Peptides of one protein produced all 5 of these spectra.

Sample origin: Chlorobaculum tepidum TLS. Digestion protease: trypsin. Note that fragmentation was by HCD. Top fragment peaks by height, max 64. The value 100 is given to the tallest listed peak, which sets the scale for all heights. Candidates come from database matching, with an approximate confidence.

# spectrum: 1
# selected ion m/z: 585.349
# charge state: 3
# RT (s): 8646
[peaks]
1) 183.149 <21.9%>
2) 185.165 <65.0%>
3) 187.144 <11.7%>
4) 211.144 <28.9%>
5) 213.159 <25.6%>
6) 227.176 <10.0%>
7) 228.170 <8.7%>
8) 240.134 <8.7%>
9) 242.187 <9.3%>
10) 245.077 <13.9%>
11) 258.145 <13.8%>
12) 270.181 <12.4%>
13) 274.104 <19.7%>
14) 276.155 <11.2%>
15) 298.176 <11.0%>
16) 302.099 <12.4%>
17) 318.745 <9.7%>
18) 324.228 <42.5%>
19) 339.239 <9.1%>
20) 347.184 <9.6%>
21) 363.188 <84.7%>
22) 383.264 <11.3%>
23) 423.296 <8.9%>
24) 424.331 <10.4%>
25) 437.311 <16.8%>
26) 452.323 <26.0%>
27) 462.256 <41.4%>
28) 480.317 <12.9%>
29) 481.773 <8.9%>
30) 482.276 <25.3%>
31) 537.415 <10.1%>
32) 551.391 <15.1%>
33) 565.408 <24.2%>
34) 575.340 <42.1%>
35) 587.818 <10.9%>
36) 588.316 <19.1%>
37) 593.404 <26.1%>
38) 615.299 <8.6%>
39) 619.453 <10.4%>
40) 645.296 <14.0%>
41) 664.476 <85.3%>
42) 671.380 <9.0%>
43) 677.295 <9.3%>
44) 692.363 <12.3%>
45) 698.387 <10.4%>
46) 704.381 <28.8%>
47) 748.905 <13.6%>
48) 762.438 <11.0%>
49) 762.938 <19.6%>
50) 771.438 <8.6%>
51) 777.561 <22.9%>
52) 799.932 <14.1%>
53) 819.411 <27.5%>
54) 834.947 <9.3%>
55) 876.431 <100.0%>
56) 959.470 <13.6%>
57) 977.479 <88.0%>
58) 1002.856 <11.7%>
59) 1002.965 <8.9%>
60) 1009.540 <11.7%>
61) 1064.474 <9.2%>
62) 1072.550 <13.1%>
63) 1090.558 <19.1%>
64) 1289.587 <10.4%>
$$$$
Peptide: VLKPLLLTGDELVSEK
Assignment confidence: 99%
Explained peaks: 276.155 -> y_2 | 363.188 -> y_3 | 462.256 -> y_4 | 575.340 -> y_5 | 704.381 -> y_6 | 819.411 -> y_7 | 876.431 -> y_8 | 977.479 -> y_9 | 1090.558 -> y_10 | 771.438 -> y_14++ | 213.159 -> b_2 | 551.391 -> b_5 | 664.476 -> b_6 | 777.561 -> b_7 | 258.145 -> y_2-H2O | 959.470 -> y_9-H2O | 1072.550 -> y_10-H2O | 698.387 -> y_13-H2O++ | 762.438 -> y_14-H2O++ | 324.228 -> b_3-NH3 | 211.144 -> b_4-NH3++ | 185.165 -> a_2 | 227.176 -> int(LL) | 242.187 -> int(LK) | 245.077 -> int(DE) | 274.104 -> int(TGD) | 302.099 -> int(GDE) | 339.239 -> int(LKP) | 437.311 -> int(PLLL) | 452.323 -> int(LKPL) | 762.938 -> y_14-H2O++ iso1

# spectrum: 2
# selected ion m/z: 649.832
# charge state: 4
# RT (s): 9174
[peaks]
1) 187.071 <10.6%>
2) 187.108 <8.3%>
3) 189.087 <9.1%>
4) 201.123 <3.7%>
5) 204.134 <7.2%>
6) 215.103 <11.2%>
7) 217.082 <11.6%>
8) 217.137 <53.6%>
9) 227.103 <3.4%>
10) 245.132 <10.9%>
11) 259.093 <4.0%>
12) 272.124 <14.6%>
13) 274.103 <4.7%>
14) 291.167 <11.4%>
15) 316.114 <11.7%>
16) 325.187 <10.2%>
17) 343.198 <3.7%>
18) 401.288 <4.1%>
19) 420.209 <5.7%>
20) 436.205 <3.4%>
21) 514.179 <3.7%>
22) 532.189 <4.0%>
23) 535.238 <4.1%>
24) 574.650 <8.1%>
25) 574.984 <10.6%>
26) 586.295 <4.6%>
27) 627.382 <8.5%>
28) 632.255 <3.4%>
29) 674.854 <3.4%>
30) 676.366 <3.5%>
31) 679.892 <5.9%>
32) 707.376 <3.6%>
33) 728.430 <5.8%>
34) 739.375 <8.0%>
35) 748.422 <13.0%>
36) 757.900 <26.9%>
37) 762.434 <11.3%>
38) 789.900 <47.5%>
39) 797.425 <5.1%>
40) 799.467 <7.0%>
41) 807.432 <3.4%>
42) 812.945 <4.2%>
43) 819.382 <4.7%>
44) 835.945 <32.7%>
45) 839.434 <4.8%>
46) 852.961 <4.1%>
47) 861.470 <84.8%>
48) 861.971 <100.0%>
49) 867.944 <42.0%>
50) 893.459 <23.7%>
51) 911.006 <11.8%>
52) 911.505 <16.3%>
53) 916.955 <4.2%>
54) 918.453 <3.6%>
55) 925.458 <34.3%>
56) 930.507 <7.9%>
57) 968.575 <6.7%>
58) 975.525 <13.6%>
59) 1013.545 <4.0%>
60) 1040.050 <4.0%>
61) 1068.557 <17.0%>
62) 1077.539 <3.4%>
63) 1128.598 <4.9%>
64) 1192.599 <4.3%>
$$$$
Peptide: MLSEGEEVPEHFSRPEVLEILR
Assignment confidence: 99%
Explained peaks: 401.288 -> y_3 | 968.575 -> y_8 | 679.892 -> y_11++ | 748.422 -> y_12++ | 812.945 -> y_13++ | 861.470 -> y_14++ | 574.650 -> y_14+++ | 911.006 -> y_15++ | 975.525 -> y_16++ | 1040.050 -> y_17++ | 1068.557 -> y_18++ | 245.132 -> b_2 | 852.961 -> y_14-NH3++ | 217.137 -> a_2 | 274.103 -> int(SEG) | 316.114 -> int(EGE) | 574.984 -> y_14+++ iso1 | 861.971 -> y_14++ iso1 | 911.505 -> y_15++ iso1

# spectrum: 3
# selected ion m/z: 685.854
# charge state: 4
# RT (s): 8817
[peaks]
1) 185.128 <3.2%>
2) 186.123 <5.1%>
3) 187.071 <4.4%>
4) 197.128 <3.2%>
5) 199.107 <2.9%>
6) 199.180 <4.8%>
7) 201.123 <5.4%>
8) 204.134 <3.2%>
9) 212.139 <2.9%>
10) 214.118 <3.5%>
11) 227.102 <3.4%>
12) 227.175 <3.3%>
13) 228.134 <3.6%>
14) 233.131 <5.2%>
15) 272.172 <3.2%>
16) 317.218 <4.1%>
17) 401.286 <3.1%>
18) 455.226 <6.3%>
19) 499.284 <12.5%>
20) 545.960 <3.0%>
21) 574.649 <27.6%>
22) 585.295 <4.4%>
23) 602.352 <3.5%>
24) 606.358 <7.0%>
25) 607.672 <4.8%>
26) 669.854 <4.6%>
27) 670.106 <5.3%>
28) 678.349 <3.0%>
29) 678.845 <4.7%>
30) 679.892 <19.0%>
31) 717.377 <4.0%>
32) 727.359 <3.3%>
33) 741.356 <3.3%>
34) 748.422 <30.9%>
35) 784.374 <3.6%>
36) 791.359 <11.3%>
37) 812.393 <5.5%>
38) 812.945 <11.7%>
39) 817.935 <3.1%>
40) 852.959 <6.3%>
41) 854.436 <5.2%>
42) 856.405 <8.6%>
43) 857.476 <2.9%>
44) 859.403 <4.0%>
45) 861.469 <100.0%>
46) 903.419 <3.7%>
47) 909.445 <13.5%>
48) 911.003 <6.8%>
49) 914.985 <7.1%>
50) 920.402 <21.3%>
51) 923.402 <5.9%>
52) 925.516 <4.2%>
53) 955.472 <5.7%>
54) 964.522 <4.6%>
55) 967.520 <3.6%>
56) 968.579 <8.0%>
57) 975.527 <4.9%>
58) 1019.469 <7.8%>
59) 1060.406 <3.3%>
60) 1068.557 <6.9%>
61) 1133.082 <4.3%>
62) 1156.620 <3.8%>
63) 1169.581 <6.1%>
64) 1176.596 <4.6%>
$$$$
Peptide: KM[Oxidation]LSEGEEVPEHFSRPEVLEILR
Assignment confidence: 99%
Explained peaks: 401.286 -> y_3 | 968.579 -> y_8 | 606.358 -> y_10++ | 679.892 -> y_11++ | 748.422 -> y_12++ | 499.284 -> y_12+++ | 812.945 -> y_13++ | 861.469 -> y_14++ | 574.649 -> y_14+++ | 911.003 -> y_15++ | 607.672 -> y_15+++ | 975.527 -> y_16++ | 1068.557 -> y_18++ | 1133.082 -> y_19++ | 1176.596 -> y_20++ | 791.359 -> b_7 | 920.402 -> b_8 | 1019.469 -> b_9 | 852.959 -> y_14-NH3++ | 212.139 -> b_2-CH4SO | 727.359 -> b_7-CH4SO | 856.405 -> b_8-CH4SO | 955.472 -> b_9-CH4SO | 669.854 -> precursor-CH4SO++++ | 187.071 -> int(EG) | 197.128 -> int(VP) | 199.107 -> int(PE-CO) | 199.180 -> int(IL-CO) | 201.123 -> int(LS) | 227.102 -> int(PE) | 227.175 -> int(IL) | 670.106 -> precursor-CH4SO++++ iso1
Likely interfering peptide: M[Oxidation]IDHGENDDKIIAVAADDMSVSDIHDIGDLGK, charge 5, m/z 685.92; its peaks: 204.134 -> y_2 | 317.218 -> y_3 | 602.352 -> y_6 | 717.377 -> y_7 | 854.436 -> y_8 | 967.520 -> y_9 | 1169.581 -> y_11

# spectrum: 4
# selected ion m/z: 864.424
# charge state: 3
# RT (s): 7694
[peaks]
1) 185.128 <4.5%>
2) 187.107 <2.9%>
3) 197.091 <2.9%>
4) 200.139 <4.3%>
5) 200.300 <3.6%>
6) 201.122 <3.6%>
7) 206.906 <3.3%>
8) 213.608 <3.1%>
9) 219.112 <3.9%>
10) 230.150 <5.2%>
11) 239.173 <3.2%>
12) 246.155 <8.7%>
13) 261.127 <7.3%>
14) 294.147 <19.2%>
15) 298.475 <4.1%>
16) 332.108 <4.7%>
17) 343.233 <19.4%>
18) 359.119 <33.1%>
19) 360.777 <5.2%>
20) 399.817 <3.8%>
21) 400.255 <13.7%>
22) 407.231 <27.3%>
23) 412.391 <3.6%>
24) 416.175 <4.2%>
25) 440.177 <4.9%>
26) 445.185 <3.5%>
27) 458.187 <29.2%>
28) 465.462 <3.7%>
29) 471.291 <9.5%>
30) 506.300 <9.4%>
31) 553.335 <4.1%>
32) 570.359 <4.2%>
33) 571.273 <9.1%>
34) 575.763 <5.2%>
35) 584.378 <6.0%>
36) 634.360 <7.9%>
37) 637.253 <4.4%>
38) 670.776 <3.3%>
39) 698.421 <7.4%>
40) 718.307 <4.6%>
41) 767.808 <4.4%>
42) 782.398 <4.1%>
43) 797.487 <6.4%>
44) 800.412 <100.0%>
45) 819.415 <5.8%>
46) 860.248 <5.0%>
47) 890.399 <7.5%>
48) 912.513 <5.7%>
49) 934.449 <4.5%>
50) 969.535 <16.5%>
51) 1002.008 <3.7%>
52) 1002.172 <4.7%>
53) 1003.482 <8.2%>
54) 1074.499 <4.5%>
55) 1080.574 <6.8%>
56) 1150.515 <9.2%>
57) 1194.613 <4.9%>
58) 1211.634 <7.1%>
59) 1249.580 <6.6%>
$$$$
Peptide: TDDPAHPGVLM[Oxidation]VMNQGDVNLAGPVK
Assignment confidence: 99%
Explained peaks: 343.233 -> y_3 | 400.255 -> y_4 | 471.291 -> y_5 | 584.378 -> y_6 | 698.421 -> y_7 | 797.487 -> y_8 | 912.513 -> y_9 | 969.535 -> y_10 | 1211.634 -> y_12 | 332.108 -> b_3 | 637.253 -> b_6 | 890.399 -> b_9 | 1003.482 -> b_10 | 1150.515 -> b_11 | 575.763 -> b_11++ | 1249.580 -> b_12 | 1080.574 -> y_11-NH3 | 1194.613 -> y_12-NH3

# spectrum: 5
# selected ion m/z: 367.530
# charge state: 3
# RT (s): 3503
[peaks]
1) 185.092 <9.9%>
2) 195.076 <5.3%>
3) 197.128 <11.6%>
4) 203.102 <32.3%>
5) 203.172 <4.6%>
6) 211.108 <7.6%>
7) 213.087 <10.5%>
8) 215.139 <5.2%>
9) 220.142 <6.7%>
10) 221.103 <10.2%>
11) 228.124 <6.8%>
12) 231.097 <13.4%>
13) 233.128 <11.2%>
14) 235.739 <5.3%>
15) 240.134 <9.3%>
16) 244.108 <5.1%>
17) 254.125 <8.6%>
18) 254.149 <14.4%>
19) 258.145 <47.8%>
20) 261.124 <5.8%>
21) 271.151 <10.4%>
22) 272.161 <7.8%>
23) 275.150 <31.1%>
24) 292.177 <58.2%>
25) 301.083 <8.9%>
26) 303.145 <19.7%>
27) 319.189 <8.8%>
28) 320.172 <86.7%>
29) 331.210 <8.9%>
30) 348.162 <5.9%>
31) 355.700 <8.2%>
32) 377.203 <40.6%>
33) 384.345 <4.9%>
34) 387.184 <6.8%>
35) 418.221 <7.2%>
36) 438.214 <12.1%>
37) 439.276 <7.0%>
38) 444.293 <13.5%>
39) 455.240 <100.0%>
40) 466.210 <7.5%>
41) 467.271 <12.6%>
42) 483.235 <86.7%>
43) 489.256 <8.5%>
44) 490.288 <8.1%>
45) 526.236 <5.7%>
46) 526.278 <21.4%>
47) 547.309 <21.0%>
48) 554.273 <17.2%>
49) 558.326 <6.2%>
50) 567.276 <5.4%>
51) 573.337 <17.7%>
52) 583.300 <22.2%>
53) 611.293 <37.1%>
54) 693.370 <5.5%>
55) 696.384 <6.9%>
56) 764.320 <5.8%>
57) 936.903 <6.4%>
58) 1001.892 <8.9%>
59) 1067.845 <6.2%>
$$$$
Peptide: RYYAGLTEK
Assignment confidence: 99%
Explained peaks: 377.203 -> y_3 | 490.288 -> y_4 | 547.309 -> y_5 | 320.172 -> b_2 | 483.235 -> b_3 | 554.273 -> b_4 | 611.293 -> b_5 | 258.145 -> y_2-H2O | 303.145 -> b_2-NH3 | 466.210 -> b_3-NH3 | 292.177 -> a_2 | 455.240 -> a_3 | 526.278 -> a_4 | 583.300 -> a_5 | 197.128 -> int(LT-H2O) | 203.102 -> int(TE-CO) | 213.087 -> int(TE-H2O) | 215.139 -> int(LT) | 231.097 -> int(TE) | 254.149 -> int(GLT-H2O) | 272.161 -> int(GLT)

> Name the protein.
Sulfate adenylyltransferase (sat, Q8KE30).

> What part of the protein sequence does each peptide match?
VLKPLLLTGDELVSEK (12-27), TDDPAHPGVLMVMNQGDVNLAGPVK (137-161), KMLSEGEEVPEHFSRPEVLEILR (361-383), MLSEGEEVPEHFSRPEVLEILR (362-383), RYYAGLTEK (384-392).

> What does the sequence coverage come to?
The peptides cover 73 of the 404 residues, i.e. 18%.